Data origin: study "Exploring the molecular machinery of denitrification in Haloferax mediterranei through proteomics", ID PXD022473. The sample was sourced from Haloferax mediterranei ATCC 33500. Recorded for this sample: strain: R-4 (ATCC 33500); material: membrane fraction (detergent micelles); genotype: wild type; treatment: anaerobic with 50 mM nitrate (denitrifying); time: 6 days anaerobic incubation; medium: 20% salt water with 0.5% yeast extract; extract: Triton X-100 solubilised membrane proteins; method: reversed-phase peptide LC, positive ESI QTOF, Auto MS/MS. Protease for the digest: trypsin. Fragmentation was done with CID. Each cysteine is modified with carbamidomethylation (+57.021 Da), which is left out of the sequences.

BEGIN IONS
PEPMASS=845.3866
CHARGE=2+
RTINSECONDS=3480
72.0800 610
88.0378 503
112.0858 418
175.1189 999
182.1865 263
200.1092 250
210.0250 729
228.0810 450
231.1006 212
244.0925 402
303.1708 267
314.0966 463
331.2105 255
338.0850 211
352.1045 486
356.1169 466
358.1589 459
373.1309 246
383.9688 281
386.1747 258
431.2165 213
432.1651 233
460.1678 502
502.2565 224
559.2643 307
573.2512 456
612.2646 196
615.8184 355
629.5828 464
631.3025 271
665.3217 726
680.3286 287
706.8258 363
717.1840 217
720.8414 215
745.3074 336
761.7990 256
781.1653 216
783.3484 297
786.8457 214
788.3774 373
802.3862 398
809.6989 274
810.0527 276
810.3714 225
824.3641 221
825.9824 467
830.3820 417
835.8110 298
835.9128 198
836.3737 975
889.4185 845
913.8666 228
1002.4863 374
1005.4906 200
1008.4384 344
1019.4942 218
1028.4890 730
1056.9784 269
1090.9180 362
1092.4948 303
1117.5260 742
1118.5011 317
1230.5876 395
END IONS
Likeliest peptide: DTNELDLSHDEFVR (99%)
Mass error: -3.3 ppm; Bonds covered: 8 of 13; Protein: Nucleotide pyrophosphatase (HFX_1590, I3R4Y6); Location: 73-86; Protein's organism: Haloferax mediterranei
Ions assigned:
  175.1189 y(1)
  836.3737 precursor-H2O++
  889.4185 y(7)
  1117.5260 y(9)
  665.3217 y(5)
  72.0800 immonium V
  88.0378 a(1)
  460.1678 b(4)
  314.0966 b(3)-NH3
  358.1589 internal-ELD
  573.2512 b(5)
  112.0858 immonium R-NH3
  802.3862 y(6)
  1230.5876 y(10)
  1002.4863 y(8)
  615.8184 y(10)++
  1008.4384 b(9)-NH3
  559.2643 y(9)++
  783.3484 b(7)-H2O
  680.3286 y(11)++